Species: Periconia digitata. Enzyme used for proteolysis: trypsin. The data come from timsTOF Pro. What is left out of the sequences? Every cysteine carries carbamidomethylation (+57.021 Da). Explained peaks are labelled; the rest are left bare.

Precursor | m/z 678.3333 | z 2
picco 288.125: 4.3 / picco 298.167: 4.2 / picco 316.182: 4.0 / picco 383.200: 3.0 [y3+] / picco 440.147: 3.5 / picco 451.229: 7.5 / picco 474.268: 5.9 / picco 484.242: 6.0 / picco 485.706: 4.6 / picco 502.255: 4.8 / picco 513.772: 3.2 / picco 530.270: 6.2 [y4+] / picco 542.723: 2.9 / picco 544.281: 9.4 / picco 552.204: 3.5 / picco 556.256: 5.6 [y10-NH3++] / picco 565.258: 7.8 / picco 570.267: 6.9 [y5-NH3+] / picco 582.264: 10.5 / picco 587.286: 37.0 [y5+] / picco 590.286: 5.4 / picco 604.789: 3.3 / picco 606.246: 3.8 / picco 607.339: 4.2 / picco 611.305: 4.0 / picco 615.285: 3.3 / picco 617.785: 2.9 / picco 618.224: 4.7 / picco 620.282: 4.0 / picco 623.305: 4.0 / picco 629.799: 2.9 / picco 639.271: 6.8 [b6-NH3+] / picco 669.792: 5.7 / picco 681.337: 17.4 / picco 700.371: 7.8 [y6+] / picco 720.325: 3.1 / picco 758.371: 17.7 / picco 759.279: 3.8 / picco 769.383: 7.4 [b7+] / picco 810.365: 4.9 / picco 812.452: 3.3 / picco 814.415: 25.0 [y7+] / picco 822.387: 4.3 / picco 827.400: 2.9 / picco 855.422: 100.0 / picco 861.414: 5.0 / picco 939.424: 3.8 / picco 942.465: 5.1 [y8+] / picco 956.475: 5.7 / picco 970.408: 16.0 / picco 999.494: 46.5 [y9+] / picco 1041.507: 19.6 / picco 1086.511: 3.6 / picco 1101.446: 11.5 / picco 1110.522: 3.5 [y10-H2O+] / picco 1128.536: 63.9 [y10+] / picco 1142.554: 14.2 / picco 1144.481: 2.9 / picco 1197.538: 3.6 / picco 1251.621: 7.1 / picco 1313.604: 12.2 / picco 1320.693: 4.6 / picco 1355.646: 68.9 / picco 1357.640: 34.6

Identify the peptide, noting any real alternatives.
NIEGQNLGFQVH
Posterior probability: 0.99

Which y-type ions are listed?
y3, y4, y5, y6, y7, y8, y9 and y10.

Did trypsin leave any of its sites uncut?
No missed sites.

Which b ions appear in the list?
b7.